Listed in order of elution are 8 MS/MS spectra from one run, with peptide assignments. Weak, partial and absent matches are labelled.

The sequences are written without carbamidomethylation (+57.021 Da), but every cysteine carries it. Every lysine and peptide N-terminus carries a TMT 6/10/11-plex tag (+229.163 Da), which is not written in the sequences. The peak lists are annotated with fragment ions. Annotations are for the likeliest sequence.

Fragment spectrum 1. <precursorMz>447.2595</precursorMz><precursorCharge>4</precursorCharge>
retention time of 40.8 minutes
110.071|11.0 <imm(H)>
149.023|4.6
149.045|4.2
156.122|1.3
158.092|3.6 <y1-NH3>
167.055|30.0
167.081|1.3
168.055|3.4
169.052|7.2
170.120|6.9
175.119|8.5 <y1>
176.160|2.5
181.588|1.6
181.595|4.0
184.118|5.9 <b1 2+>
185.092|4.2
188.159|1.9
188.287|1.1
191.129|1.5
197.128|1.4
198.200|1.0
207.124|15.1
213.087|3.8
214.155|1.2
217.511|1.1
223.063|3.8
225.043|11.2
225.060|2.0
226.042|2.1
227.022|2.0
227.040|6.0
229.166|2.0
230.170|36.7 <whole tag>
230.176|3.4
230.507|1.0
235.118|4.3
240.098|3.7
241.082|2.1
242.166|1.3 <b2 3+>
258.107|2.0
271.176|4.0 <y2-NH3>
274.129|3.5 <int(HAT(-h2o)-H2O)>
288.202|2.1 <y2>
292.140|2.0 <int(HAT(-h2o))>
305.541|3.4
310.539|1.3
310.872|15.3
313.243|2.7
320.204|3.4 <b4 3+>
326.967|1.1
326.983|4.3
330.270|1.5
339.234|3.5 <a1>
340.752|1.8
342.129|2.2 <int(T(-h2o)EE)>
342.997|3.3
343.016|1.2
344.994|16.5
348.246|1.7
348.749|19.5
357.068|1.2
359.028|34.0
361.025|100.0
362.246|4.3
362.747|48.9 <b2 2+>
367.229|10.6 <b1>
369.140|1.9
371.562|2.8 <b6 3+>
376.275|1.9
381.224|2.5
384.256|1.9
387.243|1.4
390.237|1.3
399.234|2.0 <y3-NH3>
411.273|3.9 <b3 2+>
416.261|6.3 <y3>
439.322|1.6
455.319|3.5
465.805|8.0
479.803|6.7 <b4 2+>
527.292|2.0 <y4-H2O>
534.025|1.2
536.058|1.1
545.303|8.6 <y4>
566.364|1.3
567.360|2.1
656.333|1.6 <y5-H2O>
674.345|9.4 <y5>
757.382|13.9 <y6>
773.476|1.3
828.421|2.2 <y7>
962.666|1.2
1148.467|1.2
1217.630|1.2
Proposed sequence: HKPHAT(-h2o)EEQLR (0.90)
Molecular formula: C73[13C]8H130N22[15N]2O21; Bond coverage: 10 of 10; Residues whose order the peaks leave open: none

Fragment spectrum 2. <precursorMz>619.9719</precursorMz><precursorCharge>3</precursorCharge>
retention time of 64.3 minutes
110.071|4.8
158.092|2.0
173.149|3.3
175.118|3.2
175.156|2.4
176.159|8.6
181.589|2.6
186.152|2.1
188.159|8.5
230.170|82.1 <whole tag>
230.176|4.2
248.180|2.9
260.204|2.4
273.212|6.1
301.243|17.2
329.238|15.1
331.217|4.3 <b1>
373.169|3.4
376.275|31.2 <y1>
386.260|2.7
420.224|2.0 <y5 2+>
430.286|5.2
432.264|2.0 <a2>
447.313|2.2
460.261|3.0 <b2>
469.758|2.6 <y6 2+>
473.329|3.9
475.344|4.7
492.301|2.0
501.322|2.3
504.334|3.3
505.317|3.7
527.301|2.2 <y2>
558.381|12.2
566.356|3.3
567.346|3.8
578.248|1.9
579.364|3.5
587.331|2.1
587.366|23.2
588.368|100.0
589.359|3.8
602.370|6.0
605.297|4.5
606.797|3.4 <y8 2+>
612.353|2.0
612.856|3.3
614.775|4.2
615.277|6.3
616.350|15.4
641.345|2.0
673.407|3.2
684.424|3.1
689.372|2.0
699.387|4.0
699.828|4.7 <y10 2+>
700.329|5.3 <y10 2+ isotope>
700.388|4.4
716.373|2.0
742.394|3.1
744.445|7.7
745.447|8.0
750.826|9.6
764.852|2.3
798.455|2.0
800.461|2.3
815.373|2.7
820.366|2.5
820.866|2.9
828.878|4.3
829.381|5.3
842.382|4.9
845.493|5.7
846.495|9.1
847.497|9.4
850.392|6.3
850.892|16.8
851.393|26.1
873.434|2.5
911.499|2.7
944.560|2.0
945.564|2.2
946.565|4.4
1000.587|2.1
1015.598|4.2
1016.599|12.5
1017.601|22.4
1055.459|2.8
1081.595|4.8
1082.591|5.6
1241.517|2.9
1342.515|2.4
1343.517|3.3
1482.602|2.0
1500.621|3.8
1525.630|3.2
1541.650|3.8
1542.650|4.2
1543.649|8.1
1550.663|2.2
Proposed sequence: TEGENCVNTPEK with a sodium ion in place of a proton (+21.982 Da); the site is not settled (0.25)

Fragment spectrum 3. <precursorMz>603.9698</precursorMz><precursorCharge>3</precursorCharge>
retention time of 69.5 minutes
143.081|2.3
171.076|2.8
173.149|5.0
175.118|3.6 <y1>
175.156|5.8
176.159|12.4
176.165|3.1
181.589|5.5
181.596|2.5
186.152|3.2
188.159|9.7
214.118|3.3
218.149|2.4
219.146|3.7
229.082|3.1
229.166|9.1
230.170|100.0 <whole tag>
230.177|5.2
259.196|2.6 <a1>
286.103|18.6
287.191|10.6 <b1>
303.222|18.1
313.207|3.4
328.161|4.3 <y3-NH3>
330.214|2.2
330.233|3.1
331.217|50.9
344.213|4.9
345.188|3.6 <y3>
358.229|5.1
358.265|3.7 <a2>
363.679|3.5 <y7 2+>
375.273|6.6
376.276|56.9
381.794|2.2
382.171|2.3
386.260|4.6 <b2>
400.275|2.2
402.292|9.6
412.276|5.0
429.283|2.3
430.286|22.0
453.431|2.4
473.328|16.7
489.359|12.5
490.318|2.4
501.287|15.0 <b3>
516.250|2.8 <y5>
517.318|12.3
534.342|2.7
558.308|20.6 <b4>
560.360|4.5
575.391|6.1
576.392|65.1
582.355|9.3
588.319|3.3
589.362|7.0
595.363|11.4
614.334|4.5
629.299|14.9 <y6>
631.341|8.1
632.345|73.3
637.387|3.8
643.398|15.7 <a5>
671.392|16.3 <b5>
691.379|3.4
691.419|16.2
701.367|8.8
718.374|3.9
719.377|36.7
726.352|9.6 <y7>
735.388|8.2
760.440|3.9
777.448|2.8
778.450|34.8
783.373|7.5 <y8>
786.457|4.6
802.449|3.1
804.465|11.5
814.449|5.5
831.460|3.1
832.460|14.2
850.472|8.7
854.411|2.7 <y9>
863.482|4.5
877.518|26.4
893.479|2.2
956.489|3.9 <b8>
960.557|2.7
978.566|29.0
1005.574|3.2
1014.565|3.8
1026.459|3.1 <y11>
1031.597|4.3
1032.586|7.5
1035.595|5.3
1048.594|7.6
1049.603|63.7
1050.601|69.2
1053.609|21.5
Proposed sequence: GVDGLP(ox)GDAGPP(ox)GNP(ox)GR (0.40)

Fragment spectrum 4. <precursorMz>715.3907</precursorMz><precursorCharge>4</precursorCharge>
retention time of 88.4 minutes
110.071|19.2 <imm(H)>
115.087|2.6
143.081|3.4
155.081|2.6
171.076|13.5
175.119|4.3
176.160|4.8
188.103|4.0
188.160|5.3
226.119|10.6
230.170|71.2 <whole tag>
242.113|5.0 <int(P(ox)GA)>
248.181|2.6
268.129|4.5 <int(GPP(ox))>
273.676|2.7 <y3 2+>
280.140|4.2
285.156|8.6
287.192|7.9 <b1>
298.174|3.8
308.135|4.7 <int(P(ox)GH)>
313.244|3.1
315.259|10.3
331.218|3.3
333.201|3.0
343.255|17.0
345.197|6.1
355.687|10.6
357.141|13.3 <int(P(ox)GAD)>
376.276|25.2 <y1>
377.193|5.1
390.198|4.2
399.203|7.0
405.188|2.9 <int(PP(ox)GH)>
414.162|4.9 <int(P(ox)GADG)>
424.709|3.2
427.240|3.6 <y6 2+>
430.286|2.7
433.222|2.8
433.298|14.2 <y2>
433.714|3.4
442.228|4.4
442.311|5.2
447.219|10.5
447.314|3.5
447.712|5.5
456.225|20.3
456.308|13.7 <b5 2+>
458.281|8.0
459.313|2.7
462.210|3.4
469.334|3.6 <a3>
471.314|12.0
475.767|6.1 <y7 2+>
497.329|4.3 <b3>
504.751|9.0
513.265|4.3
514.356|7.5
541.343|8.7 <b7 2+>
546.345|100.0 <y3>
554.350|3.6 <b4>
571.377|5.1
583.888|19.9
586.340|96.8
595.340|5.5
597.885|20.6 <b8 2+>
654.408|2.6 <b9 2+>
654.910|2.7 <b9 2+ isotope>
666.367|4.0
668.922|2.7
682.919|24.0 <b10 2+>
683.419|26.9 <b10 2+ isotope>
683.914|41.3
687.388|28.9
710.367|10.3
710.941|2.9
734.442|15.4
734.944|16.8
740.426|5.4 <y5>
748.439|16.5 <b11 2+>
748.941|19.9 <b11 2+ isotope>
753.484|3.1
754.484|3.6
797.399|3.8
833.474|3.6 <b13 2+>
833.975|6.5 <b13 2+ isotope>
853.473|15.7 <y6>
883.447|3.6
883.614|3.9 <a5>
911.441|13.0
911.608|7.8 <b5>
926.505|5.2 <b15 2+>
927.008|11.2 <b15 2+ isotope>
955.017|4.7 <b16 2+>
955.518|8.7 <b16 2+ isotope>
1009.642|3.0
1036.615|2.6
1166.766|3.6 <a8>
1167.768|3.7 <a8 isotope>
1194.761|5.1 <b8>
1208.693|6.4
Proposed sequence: GPLGKP(ox)GLP(ox)GMP(ox)GADGPP(ox)GHP(ox)GK (0.70)

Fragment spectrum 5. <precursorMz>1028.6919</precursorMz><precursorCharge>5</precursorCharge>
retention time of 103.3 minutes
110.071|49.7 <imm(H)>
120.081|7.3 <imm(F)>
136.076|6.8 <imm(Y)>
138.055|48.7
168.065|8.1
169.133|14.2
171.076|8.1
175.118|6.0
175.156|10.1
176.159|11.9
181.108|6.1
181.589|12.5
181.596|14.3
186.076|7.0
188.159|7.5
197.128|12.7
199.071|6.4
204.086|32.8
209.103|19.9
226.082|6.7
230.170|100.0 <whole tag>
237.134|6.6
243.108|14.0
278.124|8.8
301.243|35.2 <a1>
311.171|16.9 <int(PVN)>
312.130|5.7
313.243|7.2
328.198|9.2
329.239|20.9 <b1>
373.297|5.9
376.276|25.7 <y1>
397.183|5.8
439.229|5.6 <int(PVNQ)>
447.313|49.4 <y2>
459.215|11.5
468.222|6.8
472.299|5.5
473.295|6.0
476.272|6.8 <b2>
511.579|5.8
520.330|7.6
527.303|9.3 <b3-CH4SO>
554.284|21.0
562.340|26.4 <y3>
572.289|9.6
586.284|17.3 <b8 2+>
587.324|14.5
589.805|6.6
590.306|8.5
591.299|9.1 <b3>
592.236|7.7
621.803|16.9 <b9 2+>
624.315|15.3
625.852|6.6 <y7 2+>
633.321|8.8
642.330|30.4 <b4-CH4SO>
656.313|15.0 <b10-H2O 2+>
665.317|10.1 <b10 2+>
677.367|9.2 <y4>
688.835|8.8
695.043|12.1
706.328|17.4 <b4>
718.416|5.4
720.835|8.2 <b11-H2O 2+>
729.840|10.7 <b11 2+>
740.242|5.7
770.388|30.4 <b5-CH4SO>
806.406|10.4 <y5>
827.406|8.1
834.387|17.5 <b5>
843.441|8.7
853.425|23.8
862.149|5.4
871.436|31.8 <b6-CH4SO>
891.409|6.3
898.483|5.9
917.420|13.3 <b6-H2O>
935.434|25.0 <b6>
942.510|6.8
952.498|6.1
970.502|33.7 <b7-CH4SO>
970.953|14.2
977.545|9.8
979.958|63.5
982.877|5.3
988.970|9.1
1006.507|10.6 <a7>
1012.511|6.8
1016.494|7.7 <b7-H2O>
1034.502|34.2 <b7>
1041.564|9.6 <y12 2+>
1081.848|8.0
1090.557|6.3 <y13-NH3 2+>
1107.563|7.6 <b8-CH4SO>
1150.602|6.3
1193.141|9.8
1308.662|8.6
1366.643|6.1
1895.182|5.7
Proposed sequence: VM(ox)DDQTVHASEPVNQSFDYDSTETDESKEESKEDDAK as its M+1 isotope (0.98)
Molecular formula: C204[13C]16H341N49[15N]4O85S; Bond coverage: 18 of 36; Residues whose order the peaks leave open: P12-D25, E26-E30, S31-K32

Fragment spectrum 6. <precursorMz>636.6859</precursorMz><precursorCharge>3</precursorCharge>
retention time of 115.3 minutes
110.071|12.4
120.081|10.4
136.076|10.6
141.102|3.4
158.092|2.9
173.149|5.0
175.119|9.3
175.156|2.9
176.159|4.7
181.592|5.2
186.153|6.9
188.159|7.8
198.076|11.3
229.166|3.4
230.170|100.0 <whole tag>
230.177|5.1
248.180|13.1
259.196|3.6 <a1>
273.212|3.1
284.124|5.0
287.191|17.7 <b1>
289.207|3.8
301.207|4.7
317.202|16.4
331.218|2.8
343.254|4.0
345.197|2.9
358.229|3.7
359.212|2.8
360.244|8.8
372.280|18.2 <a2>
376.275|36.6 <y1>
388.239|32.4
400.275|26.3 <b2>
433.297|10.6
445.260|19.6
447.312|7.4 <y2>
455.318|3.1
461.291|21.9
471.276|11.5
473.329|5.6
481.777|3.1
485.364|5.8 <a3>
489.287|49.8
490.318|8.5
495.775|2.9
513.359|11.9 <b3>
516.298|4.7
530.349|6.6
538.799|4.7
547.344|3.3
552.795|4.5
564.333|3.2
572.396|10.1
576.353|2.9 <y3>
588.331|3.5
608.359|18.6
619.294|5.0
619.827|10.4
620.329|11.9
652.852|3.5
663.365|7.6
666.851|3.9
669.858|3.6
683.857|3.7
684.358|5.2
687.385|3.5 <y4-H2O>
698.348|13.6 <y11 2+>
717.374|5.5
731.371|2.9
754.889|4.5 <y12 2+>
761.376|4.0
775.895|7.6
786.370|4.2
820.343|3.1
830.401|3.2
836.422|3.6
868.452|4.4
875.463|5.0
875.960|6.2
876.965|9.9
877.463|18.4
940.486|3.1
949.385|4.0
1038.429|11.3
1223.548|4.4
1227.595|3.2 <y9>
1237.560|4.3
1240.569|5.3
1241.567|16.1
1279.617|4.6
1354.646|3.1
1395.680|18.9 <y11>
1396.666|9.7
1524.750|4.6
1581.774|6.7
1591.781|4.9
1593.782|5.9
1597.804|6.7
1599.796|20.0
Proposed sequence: GLLPASAENVEEAK + a sodium ion in place of a proton (+21.982 Da) (site open) (0.90)

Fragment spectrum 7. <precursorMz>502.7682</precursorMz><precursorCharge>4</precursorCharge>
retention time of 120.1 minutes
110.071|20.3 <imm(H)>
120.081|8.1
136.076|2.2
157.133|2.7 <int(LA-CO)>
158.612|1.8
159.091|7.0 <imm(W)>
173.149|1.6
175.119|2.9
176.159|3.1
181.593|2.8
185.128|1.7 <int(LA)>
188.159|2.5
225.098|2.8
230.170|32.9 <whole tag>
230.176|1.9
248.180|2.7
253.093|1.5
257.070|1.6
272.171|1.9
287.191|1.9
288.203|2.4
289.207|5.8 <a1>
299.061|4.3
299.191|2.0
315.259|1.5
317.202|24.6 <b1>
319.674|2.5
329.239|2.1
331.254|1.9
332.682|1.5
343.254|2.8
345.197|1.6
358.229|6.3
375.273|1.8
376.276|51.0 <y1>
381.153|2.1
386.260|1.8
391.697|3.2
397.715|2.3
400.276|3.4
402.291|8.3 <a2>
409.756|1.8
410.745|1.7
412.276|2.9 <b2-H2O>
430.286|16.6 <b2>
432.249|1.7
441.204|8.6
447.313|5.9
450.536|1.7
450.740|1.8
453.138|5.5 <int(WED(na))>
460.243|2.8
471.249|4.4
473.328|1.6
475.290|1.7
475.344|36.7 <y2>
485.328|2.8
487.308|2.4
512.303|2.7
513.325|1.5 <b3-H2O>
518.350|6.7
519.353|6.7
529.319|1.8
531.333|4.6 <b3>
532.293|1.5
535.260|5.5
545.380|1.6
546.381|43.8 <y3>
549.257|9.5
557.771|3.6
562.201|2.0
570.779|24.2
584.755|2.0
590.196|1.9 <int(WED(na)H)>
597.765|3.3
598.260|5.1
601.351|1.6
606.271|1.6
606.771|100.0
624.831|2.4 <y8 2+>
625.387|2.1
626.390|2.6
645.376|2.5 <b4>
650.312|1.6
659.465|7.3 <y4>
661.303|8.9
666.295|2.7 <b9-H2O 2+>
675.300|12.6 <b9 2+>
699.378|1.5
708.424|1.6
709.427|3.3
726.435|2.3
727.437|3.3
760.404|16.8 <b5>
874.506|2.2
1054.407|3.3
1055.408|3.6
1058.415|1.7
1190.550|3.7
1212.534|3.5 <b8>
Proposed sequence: SLTNDWEDHLAVK with a sodium ion in place of a proton (+21.982 Da) (unlocalised) (0.90)

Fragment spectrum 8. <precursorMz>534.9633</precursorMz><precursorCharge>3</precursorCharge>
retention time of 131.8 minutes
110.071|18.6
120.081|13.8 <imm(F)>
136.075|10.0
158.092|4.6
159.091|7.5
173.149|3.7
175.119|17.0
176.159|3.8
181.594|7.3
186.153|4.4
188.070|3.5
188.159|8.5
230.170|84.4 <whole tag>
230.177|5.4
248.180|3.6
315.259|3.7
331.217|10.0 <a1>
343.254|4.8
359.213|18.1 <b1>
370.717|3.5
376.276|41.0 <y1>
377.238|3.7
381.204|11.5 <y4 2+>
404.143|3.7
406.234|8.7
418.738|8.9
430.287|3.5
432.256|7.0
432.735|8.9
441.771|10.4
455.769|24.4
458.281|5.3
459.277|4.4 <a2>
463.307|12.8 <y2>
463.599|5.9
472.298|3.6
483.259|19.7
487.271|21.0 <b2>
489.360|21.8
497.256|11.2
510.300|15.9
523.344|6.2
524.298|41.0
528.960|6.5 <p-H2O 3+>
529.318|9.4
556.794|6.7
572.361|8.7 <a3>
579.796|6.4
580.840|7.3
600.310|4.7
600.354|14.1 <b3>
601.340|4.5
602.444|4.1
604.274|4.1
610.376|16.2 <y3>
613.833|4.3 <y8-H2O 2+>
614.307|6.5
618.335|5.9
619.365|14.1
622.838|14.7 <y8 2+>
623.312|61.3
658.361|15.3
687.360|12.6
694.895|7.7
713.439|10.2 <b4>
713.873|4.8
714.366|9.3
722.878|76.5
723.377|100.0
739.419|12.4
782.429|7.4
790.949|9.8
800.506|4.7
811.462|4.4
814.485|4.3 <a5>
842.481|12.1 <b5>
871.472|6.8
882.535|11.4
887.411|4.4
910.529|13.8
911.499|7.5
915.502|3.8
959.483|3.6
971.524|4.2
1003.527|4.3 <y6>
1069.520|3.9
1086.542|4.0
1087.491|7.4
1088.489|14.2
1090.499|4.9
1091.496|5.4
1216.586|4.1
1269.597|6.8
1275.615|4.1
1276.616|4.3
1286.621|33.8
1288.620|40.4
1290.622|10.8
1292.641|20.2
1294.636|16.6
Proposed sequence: EQILEEFSK with a sodium ion in place of a proton (+21.982 Da) (unlocalised) (0.90)

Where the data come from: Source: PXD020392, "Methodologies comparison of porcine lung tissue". Source organism: Sus scrofa domesticus. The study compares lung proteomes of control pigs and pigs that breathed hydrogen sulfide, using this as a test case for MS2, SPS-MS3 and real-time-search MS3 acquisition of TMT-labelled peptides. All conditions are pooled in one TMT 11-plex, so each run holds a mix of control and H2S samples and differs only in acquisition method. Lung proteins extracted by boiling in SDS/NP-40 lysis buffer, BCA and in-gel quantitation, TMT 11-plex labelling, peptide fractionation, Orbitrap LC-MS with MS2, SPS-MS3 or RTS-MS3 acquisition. Proteolysis: trypsin. These are HCD spectra acquired on Orbitrap Fusion Lumos.